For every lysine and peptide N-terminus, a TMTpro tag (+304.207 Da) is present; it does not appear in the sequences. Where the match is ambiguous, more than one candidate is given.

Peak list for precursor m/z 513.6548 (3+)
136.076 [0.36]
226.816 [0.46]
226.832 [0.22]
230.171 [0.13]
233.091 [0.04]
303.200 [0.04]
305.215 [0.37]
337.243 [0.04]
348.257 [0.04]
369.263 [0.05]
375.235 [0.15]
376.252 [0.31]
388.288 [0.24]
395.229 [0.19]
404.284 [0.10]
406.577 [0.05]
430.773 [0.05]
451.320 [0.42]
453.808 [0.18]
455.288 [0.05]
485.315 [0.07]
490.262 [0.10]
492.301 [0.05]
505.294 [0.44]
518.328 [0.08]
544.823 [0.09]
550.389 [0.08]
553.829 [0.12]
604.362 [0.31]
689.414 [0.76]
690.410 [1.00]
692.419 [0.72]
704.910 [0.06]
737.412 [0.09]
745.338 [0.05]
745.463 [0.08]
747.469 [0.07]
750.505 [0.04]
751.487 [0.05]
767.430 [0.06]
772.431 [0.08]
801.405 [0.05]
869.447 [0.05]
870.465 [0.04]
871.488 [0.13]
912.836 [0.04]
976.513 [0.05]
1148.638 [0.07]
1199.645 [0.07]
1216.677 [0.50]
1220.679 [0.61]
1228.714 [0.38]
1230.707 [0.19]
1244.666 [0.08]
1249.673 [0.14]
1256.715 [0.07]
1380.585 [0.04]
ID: VNDRVTVK
Certainty: 0.90
Other possibilities: -
Modifications: only the fixed ones
Calculated mass: 1537.9437 Da
Error: -0.7 ppm
Matched intensity: 16%
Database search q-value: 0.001
Measured neutral mass: 1537.943 Da
Stretches of unproven order: V5-T6
Fragment ions:
  451.320 y1
  550.389 y2
  750.505 y4
  453.808 y5^2
  404.284 b1
  518.328 b2
  395.229 b4^2
  544.823 b7^2
  772.431 b4-NH3
  305.215 intact tag

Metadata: Proteolysis was carried out with trypsin. Instrument of acquisition: Orbitrap Fusion Lumos.